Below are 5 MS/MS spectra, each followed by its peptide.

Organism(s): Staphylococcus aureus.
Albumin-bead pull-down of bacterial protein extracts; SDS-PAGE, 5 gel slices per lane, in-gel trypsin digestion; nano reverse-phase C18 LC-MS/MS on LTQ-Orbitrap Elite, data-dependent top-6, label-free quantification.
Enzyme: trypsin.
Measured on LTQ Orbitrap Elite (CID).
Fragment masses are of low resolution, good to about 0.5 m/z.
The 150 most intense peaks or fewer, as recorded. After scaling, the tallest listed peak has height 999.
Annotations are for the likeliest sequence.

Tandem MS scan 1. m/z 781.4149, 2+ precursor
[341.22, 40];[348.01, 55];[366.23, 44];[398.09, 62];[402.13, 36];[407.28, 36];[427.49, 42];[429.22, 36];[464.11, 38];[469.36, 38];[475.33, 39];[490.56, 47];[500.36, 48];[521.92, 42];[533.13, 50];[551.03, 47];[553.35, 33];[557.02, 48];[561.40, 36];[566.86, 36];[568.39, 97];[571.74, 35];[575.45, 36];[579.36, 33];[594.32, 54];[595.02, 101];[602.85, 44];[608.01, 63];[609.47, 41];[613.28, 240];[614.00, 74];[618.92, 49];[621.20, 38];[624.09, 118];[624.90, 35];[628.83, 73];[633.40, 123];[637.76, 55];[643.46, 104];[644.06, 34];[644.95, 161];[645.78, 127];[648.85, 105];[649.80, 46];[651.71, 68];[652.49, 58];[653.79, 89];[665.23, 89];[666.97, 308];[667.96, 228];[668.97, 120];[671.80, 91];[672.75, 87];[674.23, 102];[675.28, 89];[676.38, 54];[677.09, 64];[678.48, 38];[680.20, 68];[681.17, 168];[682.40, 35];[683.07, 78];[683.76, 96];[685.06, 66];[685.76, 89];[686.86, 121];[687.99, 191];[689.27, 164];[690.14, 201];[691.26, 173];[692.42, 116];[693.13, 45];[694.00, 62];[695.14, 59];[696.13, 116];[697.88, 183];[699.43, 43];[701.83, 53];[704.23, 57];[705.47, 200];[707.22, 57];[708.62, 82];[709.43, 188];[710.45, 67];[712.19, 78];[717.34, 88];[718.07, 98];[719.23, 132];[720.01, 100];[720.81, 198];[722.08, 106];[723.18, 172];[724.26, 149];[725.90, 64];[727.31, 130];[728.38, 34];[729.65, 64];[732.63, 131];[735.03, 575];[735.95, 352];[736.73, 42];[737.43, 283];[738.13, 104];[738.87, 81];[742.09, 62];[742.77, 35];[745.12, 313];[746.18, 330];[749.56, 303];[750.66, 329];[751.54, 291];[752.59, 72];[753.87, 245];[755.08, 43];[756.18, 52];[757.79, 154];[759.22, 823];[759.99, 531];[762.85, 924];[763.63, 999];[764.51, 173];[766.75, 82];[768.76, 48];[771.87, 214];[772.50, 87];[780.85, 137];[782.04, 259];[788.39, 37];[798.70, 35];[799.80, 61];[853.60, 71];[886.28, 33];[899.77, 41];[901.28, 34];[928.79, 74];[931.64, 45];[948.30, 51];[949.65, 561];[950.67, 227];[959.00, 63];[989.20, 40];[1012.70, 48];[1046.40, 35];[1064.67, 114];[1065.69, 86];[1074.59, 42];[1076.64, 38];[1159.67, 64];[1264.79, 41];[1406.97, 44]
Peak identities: 723.18 y6 | 949.65 y8 | 1064.67 y9 | 568.39 y10^2+ | 746.18 y13^2+ | 613.28 b6 | 705.47 y6-H2O | 772.50 precursor-H2O^2+ | 950.67 y8 M+1 | 1065.69 y9 M+1
Candidate: ALLEADPEYRGSLK
Estimated confidence: very strong
Molecular formula: C69H112N18O23
Matched intensity: 12%
From protein: Small ribosomal subunit protein uS9 (rpsI, P66645)
Observed mass: 1560.815 Da

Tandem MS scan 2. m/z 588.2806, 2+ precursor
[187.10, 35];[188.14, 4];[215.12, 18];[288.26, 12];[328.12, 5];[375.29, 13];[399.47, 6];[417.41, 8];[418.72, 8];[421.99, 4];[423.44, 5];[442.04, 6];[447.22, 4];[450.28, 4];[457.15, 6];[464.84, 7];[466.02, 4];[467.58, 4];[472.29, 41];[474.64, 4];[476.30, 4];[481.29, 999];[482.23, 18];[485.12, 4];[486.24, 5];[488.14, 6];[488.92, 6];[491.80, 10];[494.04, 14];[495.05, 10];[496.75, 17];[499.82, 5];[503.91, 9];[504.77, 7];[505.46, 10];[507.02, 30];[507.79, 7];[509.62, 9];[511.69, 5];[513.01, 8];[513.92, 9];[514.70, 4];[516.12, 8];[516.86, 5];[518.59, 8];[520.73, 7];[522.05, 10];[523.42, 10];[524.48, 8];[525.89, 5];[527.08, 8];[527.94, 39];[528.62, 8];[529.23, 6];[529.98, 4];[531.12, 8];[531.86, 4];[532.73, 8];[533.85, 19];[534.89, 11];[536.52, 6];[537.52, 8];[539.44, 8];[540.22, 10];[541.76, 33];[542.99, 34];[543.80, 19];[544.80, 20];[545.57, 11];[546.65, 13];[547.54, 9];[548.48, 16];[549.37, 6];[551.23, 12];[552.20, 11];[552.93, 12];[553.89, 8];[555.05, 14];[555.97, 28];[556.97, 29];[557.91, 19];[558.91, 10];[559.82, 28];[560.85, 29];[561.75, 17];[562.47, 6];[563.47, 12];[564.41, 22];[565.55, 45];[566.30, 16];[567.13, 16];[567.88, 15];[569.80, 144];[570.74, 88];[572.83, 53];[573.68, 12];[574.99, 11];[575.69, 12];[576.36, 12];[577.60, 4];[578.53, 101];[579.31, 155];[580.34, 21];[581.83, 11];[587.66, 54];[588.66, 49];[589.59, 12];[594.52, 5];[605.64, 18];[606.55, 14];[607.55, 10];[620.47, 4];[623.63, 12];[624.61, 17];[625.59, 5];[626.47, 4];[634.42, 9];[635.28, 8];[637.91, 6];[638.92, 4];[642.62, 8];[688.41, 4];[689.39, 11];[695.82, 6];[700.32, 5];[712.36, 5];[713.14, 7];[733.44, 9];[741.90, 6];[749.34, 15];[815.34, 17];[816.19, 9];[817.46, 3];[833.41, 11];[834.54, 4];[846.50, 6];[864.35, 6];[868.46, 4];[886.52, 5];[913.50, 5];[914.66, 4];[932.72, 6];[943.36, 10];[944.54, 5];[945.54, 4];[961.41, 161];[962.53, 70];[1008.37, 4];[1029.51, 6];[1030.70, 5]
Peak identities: 961.41 y8 | 481.29 y8^2+ | 472.29 y8-H2O^2+ | 187.10 a2 | 579.31 precursor-H2O^2+ | 962.53 y8 M+1
Candidate: TIPDDESRDK
Estimated confidence: strong
Molecular formula: C47H78N14O21
Matched intensity: 43%
Observed mass: 1174.547 Da

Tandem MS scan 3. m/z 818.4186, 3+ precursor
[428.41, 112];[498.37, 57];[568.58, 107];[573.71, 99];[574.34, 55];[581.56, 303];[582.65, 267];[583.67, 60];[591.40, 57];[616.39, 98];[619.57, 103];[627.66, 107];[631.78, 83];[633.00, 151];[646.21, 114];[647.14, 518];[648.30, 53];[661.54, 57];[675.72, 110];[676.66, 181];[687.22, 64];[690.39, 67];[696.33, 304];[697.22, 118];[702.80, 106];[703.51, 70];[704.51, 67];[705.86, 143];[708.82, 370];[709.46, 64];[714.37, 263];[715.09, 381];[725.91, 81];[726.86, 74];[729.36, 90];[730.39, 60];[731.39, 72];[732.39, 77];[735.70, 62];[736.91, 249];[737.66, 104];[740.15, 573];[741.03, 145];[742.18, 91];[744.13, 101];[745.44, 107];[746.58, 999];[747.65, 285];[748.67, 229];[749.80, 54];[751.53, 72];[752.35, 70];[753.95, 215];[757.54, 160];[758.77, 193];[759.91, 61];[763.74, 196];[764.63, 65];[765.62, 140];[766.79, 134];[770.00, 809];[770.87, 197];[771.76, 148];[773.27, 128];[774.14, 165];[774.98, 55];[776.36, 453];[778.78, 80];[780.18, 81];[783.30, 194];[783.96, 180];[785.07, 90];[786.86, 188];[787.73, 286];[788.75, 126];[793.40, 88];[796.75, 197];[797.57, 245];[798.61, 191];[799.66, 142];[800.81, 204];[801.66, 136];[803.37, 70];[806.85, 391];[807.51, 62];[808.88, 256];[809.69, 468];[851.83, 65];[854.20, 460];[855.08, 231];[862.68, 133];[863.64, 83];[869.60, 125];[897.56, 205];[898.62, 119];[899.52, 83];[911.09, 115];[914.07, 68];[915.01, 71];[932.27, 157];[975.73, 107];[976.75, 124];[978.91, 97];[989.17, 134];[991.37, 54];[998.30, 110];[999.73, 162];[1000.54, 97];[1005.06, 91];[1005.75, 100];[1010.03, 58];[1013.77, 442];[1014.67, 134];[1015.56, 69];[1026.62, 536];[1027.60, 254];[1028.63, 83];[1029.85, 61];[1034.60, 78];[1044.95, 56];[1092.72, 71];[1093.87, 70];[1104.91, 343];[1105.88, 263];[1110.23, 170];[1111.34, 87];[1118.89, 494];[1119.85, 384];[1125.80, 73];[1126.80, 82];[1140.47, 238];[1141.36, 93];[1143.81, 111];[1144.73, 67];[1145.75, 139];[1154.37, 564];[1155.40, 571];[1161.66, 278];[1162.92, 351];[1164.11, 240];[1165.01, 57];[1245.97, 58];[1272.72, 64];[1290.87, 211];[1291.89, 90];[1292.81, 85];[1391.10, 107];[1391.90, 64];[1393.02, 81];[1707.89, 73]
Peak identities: 428.41 y4 | 591.40 y5 | 862.68 y7 | 975.73 y8 | 1104.91 y9 | 1161.66 y10 | 581.56 y10^2+ | 1290.87 y11 | 646.21 y11^2+ | 914.07 y16^2+ | 978.91 y17^2+ | 1092.72 y19^2+ | 498.37 b4 | 627.66 b5 | 897.56 b8 | 1026.62 b9 | 647.14 b11^2+ | 675.72 b12^2+ | 740.15 b13^2+ | 796.75 b14^2+ | 854.20 b15^2+ | 932.27 b16^2+ | 1013.77 b17^2+ | 708.82 b18^3+ | 1118.89 b19^2+ | 1154.37 b20^2+ | 770.00 b20^3+ or y13-H2O^2+ | 863.64 y7 M+1 | 898.62 b8 M+1 | 1027.60 b9 M+1 | 1105.88 y9 M+1 | 1291.89 y11 M+1
Candidate: RLVEENGVEHEGELDRYPLAK
Estimated confidence: very strong
Molecular formula: C106H169N31O36
Matched intensity: 33%
From protein: DNA-directed RNA polymerase subunit beta (rpoB, Q932F8)
Observed mass: 2452.234 Da

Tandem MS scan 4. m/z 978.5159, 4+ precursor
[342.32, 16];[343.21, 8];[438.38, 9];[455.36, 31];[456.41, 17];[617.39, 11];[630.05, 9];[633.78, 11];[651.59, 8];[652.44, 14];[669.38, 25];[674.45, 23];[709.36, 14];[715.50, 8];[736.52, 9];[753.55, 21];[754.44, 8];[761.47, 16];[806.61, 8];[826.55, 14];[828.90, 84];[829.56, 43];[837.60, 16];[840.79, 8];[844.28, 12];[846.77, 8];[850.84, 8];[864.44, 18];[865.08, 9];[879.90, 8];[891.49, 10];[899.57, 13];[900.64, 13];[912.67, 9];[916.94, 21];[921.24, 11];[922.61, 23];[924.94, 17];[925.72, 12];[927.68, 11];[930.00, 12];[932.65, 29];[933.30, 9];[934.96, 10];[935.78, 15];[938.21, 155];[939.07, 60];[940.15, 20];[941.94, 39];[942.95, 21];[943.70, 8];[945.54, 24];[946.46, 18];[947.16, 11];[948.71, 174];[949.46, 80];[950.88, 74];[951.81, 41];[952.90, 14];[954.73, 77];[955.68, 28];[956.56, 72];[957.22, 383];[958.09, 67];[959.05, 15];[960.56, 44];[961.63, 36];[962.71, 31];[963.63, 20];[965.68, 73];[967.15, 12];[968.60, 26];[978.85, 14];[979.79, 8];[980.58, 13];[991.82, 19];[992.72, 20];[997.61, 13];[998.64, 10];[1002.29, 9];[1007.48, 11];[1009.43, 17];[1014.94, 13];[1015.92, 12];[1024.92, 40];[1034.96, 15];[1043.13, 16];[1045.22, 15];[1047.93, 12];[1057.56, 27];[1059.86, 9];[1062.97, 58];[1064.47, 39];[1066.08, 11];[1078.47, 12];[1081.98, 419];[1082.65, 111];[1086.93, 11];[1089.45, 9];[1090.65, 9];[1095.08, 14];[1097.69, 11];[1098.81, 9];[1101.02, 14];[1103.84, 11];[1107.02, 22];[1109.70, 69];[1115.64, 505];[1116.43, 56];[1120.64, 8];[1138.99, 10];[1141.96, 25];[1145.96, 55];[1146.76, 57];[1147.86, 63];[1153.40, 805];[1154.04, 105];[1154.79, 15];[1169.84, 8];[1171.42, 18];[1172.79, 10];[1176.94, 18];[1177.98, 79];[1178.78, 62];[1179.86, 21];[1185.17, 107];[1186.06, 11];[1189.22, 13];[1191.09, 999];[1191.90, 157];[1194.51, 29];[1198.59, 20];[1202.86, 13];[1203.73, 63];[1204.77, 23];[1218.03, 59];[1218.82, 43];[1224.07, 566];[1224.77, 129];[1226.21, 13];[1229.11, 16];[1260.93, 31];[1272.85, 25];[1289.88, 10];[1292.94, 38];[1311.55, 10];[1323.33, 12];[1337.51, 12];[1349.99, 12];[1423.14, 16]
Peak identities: 674.45 y6 | 1081.98 y30^3+ | 1115.64 y31^3+ | 1153.40 y32^3+ | 1224.07 y34^3+ | 455.36 b4 | 669.38 b6 | 1057.56 b20^2+ | 1107.02 b21^2+ | 1292.94 b25^2+ | 1191.09 b23-H2O^2+ or y33^3+
Candidate: NQVILTGNNIAQGTFNATKQVSVGKDVYLYGTINNR
Estimated confidence: very strong
Molecular formula: C171H276N50O55
Matched intensity: 44%
Observed mass: 3910.034 Da

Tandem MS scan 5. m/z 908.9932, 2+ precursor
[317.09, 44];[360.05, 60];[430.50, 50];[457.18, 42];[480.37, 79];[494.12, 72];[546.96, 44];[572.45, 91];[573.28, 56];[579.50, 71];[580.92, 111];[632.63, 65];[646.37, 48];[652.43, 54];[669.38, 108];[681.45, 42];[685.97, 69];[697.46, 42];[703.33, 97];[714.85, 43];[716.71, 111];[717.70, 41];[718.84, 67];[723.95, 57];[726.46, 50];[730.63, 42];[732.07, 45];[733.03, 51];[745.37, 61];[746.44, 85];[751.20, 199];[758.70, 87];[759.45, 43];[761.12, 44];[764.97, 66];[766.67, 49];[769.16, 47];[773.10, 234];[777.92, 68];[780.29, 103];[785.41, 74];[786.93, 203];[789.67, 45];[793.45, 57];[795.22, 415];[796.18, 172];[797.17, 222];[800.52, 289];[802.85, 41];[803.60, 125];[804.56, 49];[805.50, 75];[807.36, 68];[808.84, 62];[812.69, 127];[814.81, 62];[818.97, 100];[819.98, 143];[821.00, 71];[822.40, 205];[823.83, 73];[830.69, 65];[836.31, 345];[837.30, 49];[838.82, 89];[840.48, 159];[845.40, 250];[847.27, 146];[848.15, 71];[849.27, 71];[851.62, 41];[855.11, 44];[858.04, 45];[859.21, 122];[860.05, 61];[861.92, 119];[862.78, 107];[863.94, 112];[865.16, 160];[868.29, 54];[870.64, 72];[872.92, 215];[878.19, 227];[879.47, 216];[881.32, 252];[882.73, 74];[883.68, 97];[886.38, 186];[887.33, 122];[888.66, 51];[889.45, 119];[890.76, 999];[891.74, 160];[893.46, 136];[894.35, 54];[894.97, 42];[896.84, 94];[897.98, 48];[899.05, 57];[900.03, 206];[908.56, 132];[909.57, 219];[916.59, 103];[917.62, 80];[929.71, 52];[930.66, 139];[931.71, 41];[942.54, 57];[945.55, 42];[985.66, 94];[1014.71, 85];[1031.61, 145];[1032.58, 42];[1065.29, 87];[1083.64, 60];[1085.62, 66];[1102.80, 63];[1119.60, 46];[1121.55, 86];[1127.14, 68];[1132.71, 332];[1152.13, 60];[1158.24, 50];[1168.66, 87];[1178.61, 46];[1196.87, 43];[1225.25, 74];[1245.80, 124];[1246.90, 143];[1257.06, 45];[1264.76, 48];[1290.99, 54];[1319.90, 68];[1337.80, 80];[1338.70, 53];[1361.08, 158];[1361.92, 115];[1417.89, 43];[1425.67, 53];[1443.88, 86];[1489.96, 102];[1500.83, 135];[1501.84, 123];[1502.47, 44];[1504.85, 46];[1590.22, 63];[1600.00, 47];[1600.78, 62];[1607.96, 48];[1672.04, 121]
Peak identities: 480.37 y4 | 579.50 y5 | 803.60 y7 | 916.59 y8 | 1031.61 y9 | 1132.71 y10 | 1245.80 y11 | 1361.08 y12 | 795.22 y15^2+ | 572.45 b6 | 1014.71 b10 | 1337.80 b13 | 1500.83 b14 | 1600.00 b15 | 836.31 b16^2+ | 883.68 b9-H2O | 1319.90 b13-H2O | 716.71 y6 or y13^2+ | 900.03 precursor-H2O^2+ | 804.56 y7 M+1 | 1032.58 y9 M+1 | 1338.70 b13 M+1 | 1361.92 y12 M+1 | 1501.84 b14 M+1
Candidate: VKTGADLTDLSHVYVAK
Estimated confidence: very strong
Molecular formula: C81H133N21O26
Matched intensity: 21%
Observed mass: 1815.972 Da